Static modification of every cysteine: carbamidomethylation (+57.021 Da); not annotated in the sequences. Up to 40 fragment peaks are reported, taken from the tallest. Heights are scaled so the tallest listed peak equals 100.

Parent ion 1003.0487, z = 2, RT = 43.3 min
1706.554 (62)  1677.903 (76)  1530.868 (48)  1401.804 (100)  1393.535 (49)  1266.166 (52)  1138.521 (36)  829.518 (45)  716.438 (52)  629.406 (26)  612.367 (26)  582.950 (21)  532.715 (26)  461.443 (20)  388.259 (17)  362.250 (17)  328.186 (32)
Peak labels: {"b3+": 328.186, "y3+": 388.259, "y5-NH3+": 612.367, "y5+": 629.406, "y6+": 716.438, "y7+": 829.518, "y12+": 1401.804, "y13+": 1530.868, "y14+": 1677.903}
Proposed sequence: EVVFEETQTLLSQIQLK (probable, 90%)
Mods: none
Formula: C90H149N21O30
Mass error: +2.5 ppm
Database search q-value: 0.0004
Order not shown by the fragments: E1-V3, E6-L10, Q13-I14, Q15-K17

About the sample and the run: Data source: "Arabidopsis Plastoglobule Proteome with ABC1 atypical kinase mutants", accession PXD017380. Species: Arabidopsis thaliana. Experimental condition: strain: Col-0; time: 2.5 weeks growth; medium: soil, 16 hour photoperiod. The proteins had been digested by trypsin. MS/MS acquired on Q Exactive.